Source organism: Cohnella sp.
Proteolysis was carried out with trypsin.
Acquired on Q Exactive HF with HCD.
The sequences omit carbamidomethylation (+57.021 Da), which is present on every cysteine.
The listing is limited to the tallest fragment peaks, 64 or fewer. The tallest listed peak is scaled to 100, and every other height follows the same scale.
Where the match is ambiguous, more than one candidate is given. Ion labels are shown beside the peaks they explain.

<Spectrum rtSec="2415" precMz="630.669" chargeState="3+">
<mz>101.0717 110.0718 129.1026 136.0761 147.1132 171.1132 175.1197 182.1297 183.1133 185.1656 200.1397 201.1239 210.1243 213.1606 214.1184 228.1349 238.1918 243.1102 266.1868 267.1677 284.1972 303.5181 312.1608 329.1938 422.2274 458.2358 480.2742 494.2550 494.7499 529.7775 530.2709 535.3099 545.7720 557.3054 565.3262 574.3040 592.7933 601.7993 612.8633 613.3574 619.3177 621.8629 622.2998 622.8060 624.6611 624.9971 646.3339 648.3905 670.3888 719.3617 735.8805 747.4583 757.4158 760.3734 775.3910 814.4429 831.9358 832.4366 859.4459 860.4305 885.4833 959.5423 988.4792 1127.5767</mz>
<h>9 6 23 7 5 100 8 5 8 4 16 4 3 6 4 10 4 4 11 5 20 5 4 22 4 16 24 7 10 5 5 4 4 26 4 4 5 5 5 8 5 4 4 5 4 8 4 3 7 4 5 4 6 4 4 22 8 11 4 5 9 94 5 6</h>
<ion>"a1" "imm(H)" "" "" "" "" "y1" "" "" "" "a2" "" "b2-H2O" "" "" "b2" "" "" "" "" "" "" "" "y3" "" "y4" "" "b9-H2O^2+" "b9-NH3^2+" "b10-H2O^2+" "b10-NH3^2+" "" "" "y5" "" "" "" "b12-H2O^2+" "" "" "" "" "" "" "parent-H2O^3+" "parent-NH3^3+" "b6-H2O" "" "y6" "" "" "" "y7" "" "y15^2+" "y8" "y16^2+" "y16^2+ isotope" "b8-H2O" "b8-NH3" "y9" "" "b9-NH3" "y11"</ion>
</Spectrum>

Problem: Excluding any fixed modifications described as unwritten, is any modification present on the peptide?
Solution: Modifications to report: none.

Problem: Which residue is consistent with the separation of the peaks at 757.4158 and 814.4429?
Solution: The separation is 57.0271, consistent with glycine (G) at residue mass 57.0215.

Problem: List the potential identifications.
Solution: QVLGEHVNQAGSLVEPGR - 0.99

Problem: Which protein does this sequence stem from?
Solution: Alanine--tRNA ligase (alaS, A0ABT6TIS6, Cohnella hashimotonis), residues 578 to 595.

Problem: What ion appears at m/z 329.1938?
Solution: m/z 329.1938 is labelled y3, which refers to the last 3 residues (PGR), charge 1+.

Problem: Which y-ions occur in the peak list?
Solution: y1, y3, y4, y5, y6, y7, y8, y9, y11, y15 and y16.